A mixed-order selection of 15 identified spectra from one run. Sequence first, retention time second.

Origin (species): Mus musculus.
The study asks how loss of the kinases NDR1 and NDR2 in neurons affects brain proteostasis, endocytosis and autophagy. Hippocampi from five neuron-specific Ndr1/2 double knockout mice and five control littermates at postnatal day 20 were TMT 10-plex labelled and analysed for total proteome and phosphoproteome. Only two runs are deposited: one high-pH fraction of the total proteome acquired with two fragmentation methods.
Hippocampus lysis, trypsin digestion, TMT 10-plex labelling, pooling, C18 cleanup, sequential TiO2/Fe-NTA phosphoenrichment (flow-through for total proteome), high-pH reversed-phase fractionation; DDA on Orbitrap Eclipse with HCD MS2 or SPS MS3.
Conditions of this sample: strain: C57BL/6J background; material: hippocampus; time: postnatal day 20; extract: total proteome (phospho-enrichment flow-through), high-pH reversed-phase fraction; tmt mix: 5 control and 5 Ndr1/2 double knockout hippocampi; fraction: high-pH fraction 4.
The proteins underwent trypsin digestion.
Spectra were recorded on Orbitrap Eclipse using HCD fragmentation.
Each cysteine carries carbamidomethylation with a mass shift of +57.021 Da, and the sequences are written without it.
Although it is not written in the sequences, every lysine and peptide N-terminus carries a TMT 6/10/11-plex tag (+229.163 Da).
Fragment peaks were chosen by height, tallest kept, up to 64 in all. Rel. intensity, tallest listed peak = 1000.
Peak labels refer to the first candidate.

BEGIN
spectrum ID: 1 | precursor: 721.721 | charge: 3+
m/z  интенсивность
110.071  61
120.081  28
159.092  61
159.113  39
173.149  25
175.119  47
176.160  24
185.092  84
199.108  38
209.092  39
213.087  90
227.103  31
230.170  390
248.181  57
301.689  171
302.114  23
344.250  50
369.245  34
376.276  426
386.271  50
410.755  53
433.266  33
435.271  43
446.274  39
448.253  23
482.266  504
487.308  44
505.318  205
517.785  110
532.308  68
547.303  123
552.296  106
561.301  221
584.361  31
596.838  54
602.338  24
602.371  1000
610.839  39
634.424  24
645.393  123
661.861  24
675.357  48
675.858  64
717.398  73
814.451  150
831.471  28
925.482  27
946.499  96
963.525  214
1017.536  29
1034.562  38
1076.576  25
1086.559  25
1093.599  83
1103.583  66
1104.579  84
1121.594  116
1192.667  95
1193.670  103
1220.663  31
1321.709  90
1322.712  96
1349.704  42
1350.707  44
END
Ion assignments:
159.092  imm W
185.092  int. PD-CO
199.108  int. EP-CO
209.092  int. EP-H2O
213.087  int. PD
227.103  int. EP
230.170  intact tag
301.689  y3++
302.114  int. WD
376.276  y1
386.271  b1
482.266  b5++
487.308  y2-H2O
505.318  y2
517.785  b6++
532.308  b2-NH3
552.296  b7-H2O++
561.301  b7++
584.361  y3-H2O
602.371  y3
610.839  b8++
634.424  a3
645.393  b3-NH3
675.357  b9++
675.858  b9++ M+1
717.398  y4
814.451  y5
831.471  b4-NH3
925.482  y6-H2O
946.499  b5-NH3
963.525  b5
1017.536  b6-NH3
1034.562  b6
1093.599  a7
1103.583  b7-H2O
1104.579  b7-H2O M+1
1121.594  b7
1192.667  a8
1193.670  a8 M+1
1220.663  b8
1321.709  a9
1322.712  a9 M+1
1349.704  b9
1350.707  b9 M+1
Ranking:
1. RYLWDASVEPDPEK (near certain, 99%)
RT: 88.5 min

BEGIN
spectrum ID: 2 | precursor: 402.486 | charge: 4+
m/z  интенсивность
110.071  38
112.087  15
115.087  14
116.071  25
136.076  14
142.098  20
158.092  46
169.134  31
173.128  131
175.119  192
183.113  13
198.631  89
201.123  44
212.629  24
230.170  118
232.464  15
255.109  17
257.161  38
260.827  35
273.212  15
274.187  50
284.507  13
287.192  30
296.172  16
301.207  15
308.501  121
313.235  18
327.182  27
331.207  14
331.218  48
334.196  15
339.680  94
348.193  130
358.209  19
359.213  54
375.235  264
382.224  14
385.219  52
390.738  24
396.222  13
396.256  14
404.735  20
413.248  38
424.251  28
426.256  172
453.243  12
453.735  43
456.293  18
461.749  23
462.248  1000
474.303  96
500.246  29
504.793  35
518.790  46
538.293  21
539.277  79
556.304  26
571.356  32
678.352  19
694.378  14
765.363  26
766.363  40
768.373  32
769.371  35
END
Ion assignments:
110.071  imm H
112.087  imm R-NH3
158.092  y1-NH3
173.128  int. VT-CO
175.119  y1
183.113  int. VT-H2O
201.123  int. VT
212.629  b2++
230.170  intact tag
232.464  b4+++
257.161  y2-NH3
274.187  y2
287.192  b1
308.501  b6+++
339.680  b4-NH3++
348.193  b4++
358.209  y3-NH3
375.235  y3
385.219  int. DRL
396.222  b5-NH3++
396.256  a2
404.735  b5++
424.251  b2
453.243  b6-H2O++
453.735  b6-NH3++
456.293  y4-H2O
462.248  b6++
474.303  y4
500.246  int. DRLD
518.790  b7++
539.277  b3
571.356  y5
678.352  b4-NH3
Ranking:
1. GHDRLDLPVTVR (near certain, 99%)
RT: 51.6 min

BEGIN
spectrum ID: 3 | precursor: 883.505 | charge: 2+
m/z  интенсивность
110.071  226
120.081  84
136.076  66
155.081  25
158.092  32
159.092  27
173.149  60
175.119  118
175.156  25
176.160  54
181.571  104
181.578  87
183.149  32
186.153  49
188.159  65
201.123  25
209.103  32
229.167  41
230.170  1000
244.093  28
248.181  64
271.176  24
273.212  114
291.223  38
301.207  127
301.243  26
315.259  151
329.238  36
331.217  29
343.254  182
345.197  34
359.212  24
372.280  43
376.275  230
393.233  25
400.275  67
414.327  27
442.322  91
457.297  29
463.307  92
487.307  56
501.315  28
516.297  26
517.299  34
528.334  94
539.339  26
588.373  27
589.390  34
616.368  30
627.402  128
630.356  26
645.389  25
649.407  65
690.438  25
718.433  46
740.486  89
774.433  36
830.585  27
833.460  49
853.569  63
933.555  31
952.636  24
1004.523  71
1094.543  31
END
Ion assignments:
120.081  imm F
230.170  intact tag
315.259  a1
343.254  b1
376.275  y1
414.327  a2
442.322  b2
463.307  y2
589.390  b3
649.407  y4
690.438  a4
718.433  b4
833.460  b5
933.555  y7
1004.523  b7
Ranking:
1. IVFEDGNISVSK (near certain, 99%)
Further peaks fit a co-eluting peptide: AVSWTFSEENVIR/2 at m/z 883.97, with y1 175.119, b2 400.275, b3 487.307, y4 501.315, y5 630.356, b5 774.433, y9 1094.543
RT: 110.2 min

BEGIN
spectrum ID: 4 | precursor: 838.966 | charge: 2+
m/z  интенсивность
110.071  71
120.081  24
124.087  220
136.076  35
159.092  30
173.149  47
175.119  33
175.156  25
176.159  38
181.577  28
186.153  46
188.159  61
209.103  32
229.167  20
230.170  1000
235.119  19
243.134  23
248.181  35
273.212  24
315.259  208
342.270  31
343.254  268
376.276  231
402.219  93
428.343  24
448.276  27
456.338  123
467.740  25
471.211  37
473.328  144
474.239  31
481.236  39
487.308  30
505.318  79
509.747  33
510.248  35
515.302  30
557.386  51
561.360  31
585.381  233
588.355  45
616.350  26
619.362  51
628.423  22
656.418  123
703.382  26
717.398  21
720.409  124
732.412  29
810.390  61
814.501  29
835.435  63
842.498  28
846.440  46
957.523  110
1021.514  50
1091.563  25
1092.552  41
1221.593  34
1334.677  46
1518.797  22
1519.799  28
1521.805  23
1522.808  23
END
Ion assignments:
159.092  imm W
230.170  intact tag
243.134  int. LE
315.259  a1
343.254  b1
376.276  y1
428.343  a2
456.338  b2
487.308  y2-H2O
505.318  y2
557.386  a3
585.381  b3
619.362  y3
628.423  a4
656.418  b4
703.382  y4-NH3
720.409  y4
814.501  a5
835.435  y5
842.498  b5
957.523  b6
1021.514  y6
1092.552  y7
1221.593  y8
1334.677  y9
Ranking:
1. ILEAWDTNEK (near certain, 99%)
RT: 105.1 min

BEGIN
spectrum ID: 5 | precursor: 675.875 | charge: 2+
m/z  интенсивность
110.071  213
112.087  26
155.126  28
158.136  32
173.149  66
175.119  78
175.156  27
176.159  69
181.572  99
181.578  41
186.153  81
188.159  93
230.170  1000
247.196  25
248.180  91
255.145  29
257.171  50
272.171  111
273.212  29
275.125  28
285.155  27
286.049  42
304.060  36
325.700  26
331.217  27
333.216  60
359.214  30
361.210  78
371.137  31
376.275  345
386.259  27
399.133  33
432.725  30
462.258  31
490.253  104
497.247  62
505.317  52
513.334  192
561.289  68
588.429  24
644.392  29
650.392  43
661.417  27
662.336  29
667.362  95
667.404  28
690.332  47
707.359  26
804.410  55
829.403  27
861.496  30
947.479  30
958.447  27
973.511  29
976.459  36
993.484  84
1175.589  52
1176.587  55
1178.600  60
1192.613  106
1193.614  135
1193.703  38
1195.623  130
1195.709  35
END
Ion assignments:
112.087  imm R-NH3
230.170  intact tag
333.216  a1
361.210  b1
376.275  y1
462.258  a2
490.253  b2
505.317  y2
561.289  b3
644.392  y3-NH3
661.417  y3
662.336  a4
667.362  p-NH3++
690.332  b4
829.403  b5-NH3
861.496  y5
958.447  b6-NH3
973.511  y6-NH3
Ranking:
1. MEAEREK (near certain, 98%)
RT: 29.4 min

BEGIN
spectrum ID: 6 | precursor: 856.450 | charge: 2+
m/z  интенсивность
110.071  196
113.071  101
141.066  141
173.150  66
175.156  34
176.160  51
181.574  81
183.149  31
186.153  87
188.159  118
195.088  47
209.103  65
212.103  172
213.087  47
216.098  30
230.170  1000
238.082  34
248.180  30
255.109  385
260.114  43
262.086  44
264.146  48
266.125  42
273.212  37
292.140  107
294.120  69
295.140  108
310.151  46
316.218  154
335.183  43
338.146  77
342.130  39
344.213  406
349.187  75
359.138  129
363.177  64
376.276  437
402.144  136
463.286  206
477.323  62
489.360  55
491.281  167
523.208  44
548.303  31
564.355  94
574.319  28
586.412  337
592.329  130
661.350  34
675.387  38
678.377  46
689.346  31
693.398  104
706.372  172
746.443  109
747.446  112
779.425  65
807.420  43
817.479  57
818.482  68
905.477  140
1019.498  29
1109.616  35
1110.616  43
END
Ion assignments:
230.170  intact tag
316.218  a1
342.130  int. PDE
344.213  b1
376.276  y1
463.286  a2
477.323  y2
491.281  b2
564.355  y3
574.319  b3-H2O
592.329  b3
675.387  y4-H2O
678.377  a4
689.346  b4-NH3
693.398  y4
706.372  b4
779.425  a5
807.420  b5
905.477  y6
1019.498  b7
Ranking:
1. NFTNTPDESTK (near certain, 99%)
RT: 50.4 min

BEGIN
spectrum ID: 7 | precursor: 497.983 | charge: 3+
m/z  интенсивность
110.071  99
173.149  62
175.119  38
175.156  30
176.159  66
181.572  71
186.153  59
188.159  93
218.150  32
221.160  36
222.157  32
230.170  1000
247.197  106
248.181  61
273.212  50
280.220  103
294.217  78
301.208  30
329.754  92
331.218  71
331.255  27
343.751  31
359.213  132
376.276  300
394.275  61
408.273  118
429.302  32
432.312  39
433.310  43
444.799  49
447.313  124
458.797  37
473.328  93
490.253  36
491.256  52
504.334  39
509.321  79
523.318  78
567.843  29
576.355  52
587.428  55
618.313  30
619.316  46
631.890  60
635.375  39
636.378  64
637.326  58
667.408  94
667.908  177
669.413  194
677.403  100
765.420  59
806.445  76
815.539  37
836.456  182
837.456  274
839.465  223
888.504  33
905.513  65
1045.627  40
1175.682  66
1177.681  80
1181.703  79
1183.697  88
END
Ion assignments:
230.170  intact tag
294.217  b1++
343.751  b2++
376.276  y1
408.273  b3++
429.302  y2-H2O
447.313  y2
458.797  b4++
523.318  b5++
576.355  y3
587.428  b1
677.403  y4
806.445  y5
815.539  b3
905.513  y6
1045.627  b5
Ranking:
1. KVETEAK (near certain, 99%)
RT: 32.4 min

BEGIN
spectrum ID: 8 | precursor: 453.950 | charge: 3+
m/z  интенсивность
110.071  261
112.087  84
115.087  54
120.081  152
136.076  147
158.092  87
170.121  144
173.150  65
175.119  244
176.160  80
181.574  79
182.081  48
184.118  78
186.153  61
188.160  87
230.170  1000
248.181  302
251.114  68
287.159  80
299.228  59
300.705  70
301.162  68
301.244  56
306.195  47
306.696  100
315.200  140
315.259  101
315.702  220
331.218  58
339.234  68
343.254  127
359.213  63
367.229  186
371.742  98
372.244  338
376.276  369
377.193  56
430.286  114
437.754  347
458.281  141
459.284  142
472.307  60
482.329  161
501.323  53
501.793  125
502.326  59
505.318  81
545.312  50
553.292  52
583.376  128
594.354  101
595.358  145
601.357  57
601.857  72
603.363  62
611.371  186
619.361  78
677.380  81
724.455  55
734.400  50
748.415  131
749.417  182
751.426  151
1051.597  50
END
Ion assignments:
112.087  imm R-NH3
230.170  intact tag
306.195  b3-NH3++
315.259  a1
343.254  b1
376.276  y1
482.329  b2-NH3
505.318  y2
601.357  y3-H2O
611.371  b3-NH3
619.361  y3
724.455  b4-NH3
Ranking:
1. LRELNEK (very likely, 95%)
RT: 42.8 min

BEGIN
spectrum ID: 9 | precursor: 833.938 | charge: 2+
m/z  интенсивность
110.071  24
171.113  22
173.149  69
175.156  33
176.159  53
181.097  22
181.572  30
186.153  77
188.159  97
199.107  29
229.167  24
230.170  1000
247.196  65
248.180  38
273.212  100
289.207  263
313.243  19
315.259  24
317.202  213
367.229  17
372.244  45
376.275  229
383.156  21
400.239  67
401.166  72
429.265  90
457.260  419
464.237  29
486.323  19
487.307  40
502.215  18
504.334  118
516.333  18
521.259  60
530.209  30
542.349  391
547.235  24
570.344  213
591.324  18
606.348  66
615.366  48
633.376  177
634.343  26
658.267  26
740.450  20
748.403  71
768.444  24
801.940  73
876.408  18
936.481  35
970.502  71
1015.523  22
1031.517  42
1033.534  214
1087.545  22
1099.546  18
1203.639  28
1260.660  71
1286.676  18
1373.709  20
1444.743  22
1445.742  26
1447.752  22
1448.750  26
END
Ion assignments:
230.170  intact tag
289.207  a1
317.202  b1
376.275  y1
400.239  b2-CH4SO
401.166  int. PTSD
457.260  b3-CH4SO
464.237  b2
486.323  y2-H2O
487.307  y2-NH3
504.334  y2
521.259  b3
530.209  int. PTSDE
570.344  b4-CH4SO
606.348  a4
615.366  y3-H2O
633.376  y3
634.343  b4
658.267  int. PTSDEQ
748.403  y4
768.444  b6-CH4SO
801.940  p-CH4SO++
936.481  y6
970.502  b8-CH4SO
1015.523  y7-H2O
1033.534  y7
1099.546  b9-CH4SO
1203.639  y9
1286.676  y10-CH4SO
Ranking:
1. SM[Oxidation]GLPTSDEQK (near certain, 99%)
RT: 44.6 min

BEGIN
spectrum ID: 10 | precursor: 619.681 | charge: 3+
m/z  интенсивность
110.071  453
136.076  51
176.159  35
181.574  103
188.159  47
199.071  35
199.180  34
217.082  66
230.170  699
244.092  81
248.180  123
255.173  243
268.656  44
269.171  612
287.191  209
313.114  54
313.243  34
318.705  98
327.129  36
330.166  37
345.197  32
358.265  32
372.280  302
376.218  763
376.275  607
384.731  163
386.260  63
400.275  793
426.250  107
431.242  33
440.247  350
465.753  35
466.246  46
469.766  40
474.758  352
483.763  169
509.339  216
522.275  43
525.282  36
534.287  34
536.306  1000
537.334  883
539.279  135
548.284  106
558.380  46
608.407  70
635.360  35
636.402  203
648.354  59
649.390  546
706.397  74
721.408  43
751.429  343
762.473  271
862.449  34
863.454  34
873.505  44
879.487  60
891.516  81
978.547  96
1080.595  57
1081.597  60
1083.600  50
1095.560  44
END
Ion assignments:
110.071  imm H
199.071  int. SE-H2O
217.082  int. SE
230.170  intact tag
244.092  int. DQ
268.656  y2++
269.171  b3++
287.191  b1
318.705  b4++
330.166  int. SEL
358.265  y1-H2O
372.280  a2
376.218  b5++
376.275  y1
400.275  b2
431.242  b6-H2O++
440.247  b6++
474.758  b7-H2O++
483.763  b7++
509.339  a3
536.306  y2
537.334  b3
539.279  b8-H2O++
548.284  b8++
608.407  a4
636.402  b4
649.390  y3
751.429  b5
762.473  y4
873.505  y5-H2O
879.487  b6
891.516  y5
978.547  y6
1095.560  b8
Ranking:
1. GIHVDQSELLCK (near certain, 99%)
RT: 79.2 min

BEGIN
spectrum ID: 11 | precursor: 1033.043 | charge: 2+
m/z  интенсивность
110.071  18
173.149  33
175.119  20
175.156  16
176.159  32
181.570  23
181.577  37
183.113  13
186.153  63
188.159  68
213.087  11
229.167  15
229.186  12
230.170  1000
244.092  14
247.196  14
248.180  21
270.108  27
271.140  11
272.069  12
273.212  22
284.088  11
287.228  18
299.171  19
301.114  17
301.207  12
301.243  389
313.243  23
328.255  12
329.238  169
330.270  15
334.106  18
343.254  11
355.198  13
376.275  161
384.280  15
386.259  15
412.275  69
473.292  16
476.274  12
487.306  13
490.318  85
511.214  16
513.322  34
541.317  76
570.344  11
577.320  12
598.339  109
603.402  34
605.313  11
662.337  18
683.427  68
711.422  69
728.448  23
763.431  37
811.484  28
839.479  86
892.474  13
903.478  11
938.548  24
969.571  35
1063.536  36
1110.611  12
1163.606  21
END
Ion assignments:
230.170  intact tag
271.140  int. VGN
299.171  int. GLQ
301.114  int. GNE
301.243  a1
329.238  b1
334.106  int. M[Oxidation]EG
376.275  y1
412.275  b2-CH4SO
473.292  y2-NH3
476.274  b2
490.318  y2
541.317  b3-CH4SO
577.320  a3
598.339  b4-CH4SO
603.402  y3
605.313  b3
662.337  b4
711.422  b5-CH4SO
763.431  y4
839.479  b6-CH4SO
892.474  y5
903.478  b6
938.548  b7-CH4SO
1063.536  y7
Ranking:
1. VM[Oxidation]EGLQVGNECLNK (near certain, 99%)
RT: 80.5 min

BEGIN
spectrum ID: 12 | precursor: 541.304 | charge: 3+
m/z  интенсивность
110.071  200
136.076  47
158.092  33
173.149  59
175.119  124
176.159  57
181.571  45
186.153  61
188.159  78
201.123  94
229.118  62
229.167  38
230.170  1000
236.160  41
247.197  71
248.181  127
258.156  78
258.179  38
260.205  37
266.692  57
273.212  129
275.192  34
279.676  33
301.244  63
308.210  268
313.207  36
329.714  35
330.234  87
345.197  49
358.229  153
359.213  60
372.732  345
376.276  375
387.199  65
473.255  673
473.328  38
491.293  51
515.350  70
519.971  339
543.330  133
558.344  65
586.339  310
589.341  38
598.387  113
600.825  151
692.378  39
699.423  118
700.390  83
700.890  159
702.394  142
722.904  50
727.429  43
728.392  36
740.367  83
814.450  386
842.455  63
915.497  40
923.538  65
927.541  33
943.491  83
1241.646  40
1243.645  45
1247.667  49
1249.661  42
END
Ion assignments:
230.170  intact tag
258.179  y2-NH3++
266.692  y2++
330.234  a1
358.229  b1
376.276  y1
473.255  b2
515.350  y2-NH3
519.971  p-CH4SO+++
558.344  a3
586.339  b3
699.423  b4
814.450  b5
915.497  a6
943.491  b6
Ranking:
1. QDILDEM[Oxidation]RK (near certain, 99%)
RT: 50.3 min

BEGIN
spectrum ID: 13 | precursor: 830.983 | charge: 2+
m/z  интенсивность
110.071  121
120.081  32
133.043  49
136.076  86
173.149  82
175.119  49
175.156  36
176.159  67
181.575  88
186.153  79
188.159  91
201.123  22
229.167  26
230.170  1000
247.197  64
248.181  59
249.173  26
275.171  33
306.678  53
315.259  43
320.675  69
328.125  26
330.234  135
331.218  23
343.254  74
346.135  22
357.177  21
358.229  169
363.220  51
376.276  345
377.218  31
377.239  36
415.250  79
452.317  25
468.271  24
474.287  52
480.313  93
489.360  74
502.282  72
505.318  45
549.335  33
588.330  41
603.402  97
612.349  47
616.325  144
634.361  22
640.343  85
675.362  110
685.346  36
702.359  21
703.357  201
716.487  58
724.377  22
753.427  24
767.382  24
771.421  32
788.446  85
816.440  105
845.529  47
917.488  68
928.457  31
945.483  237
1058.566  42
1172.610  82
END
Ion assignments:
230.170  intact tag
330.234  a1
346.135  int. GSNS
357.177  int. EIN
358.229  b1
376.276  y1
415.250  b2
474.287  a3
489.360  y2
502.282  b3
588.330  a4
603.402  y3
616.325  b4
675.362  a5
685.346  b5-H2O
703.357  b5
716.487  y4
788.446  a6
816.440  b6
845.529  y5
917.488  a7
928.457  b7-NH3
945.483  b7
1058.566  b8
1172.610  b9
Ranking:
1. QGSNSIEINIK (near certain, 99%)
RT: 77.3 min

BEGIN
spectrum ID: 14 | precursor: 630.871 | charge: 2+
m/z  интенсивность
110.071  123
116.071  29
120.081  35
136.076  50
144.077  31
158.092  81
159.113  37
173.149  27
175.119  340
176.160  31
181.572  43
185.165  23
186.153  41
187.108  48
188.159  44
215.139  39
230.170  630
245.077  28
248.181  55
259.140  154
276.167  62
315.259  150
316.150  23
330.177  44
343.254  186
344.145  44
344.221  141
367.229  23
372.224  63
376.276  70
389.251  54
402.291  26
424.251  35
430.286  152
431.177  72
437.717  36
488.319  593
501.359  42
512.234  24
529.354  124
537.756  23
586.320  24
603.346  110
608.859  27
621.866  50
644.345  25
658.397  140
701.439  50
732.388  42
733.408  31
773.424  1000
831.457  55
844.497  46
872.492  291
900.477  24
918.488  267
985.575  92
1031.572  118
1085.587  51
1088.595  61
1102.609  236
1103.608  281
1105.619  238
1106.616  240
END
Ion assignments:
158.092  y1-NH3
159.113  int. SV-CO
175.119  y1
187.108  int. SV
215.139  int. LT
230.170  intact tag
245.077  int. ED
259.140  y2-NH3
276.167  y2
315.259  a1
316.150  int. SVE
343.254  b1
344.145  int. VED
372.224  y3-NH3
389.251  y3
402.291  a2
430.286  b2
431.177  int. SVED
488.319  y4
501.359  a3
529.354  b3
586.320  y5-NH3
603.346  y5
621.866  p-H2O++
658.397  b4
732.388  y6
773.424  b5
831.457  y7
844.497  a6
872.492  b6
900.477  y8-H2O
918.488  y8
985.575  b7
Ranking:
1. LSVEDVLTR (near certain, 99%)
RT: 100.3 min

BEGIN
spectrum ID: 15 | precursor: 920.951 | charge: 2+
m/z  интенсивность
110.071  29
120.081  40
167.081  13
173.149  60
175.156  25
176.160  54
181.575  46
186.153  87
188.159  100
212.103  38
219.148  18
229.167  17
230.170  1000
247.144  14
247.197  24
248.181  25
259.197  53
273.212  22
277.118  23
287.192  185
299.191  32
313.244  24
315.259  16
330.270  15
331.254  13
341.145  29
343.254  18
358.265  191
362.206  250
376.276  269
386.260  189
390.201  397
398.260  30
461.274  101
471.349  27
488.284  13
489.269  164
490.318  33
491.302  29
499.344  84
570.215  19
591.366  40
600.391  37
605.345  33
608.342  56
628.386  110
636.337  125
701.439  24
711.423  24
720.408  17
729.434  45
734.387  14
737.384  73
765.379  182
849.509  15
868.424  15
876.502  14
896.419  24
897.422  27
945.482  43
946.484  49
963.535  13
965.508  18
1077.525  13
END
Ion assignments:
120.081  imm F
230.170  intact tag
341.145  int. PNE
358.265  y1-H2O
362.206  a1
376.276  y1
390.201  b1
461.274  a2
489.269  b2
491.302  y2
570.215  int. PNEND
605.345  y3
608.342  a3
636.337  b3
734.387  y4
737.384  a4
765.379  b4
868.424  a5
896.419  b5
897.422  b5 M+1
945.482  y6
946.484  y6 M+1
Ranking:
1. CVFEMPNENDK (near certain, 99%)
Further peaks fit a co-eluting peptide: GVLETFSGTETNK/2 at m/z 921.01, with b2 386.260, y2 490.318, b3 499.344, y3 591.366, b4 628.386, y4 720.408, b5 729.434, b6 876.502, b7 963.535, y7 965.508
RT: 87.9 min